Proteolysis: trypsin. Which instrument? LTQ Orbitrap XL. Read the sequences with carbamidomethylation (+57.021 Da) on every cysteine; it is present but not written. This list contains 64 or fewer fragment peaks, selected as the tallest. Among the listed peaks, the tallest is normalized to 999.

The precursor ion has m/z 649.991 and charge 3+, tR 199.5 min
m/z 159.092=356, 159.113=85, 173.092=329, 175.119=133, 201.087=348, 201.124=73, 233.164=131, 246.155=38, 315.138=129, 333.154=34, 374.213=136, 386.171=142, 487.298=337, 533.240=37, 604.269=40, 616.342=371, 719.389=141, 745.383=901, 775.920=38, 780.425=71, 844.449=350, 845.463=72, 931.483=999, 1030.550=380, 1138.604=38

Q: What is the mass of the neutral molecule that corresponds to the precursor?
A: 1946.951 Da, obtained as 3 × (m/z − 1.00728).

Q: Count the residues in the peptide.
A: A total of 17 residues.

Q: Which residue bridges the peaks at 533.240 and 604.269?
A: The observed gap, 71.029, agrees with the residue mass of alanine (A), 71.037.

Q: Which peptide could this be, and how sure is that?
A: AENAFAWQVSVEELQAR - 99%

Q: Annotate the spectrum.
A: 175.119 [y1], 246.155 [y2], 374.213 [y3], 487.298 [y4], 616.342 [y5], 745.383 [y6], 844.449 [y7], 931.483 [y8], 1030.550 [y9], 201.087 [b2], 386.171 [b4], 533.240 [b5], 604.269 [b6], 173.092 [a2], 333.154 [internal-NAF], 159.092 [imm W]

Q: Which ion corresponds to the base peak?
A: m/z 931.483 is identified as y8, representing the last 8 residues (SVEELQAR), charge 1+.